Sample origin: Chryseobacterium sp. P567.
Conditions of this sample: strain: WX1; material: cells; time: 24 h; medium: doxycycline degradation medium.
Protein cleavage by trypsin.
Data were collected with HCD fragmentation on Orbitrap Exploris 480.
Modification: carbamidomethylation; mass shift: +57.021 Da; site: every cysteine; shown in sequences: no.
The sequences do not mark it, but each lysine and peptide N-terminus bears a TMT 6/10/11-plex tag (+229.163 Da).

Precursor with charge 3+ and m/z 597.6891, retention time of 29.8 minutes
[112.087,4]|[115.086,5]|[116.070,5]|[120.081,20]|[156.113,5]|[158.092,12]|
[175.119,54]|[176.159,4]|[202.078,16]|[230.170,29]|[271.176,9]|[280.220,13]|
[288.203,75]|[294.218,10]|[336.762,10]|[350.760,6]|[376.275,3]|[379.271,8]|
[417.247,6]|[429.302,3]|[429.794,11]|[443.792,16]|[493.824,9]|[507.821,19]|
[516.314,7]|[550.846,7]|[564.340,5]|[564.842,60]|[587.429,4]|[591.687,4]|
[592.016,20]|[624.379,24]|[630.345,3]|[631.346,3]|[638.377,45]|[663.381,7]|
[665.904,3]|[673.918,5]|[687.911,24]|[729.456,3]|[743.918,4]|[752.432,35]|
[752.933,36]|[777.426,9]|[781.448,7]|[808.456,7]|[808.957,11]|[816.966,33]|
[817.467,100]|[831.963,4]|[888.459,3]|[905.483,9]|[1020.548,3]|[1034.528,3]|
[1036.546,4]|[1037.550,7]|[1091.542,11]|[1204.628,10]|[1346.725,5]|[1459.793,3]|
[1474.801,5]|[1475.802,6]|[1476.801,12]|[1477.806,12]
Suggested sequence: KLGEQNFVELR (0.99)
Precursor error: -0.1 ppm
Residues the ladder does not order: none
Fragment ions:
- R-NH3 immonium, 112.087
- F immonium, 120.081
- y1-NH3, 158.092
- y1, 175.119
- cleaved tag, 230.170
- y2-NH3, 271.176
- y2, 288.203
- b1 2+, 294.218
- b2 2+, 350.760
- b3 2+, 379.271
- y3, 417.247
- b4 2+, 443.792
- b5 2+, 507.821
- y4, 516.314
- b6 2+, 564.842
- b1, 587.429
- p-H2O 3+, 591.687
- p-NH3 3+, 592.016
- b7 2+, 638.377
- y5, 663.381
- b8 2+, 687.911
- b9-NH3 2+, 743.918
- b9 2+, 752.432
- b9 2+ isotope, 752.933
- y6, 777.426
- y7-NH3, 888.459
- y7, 905.483
- y8, 1034.528
- y9, 1091.542
- y10, 1204.628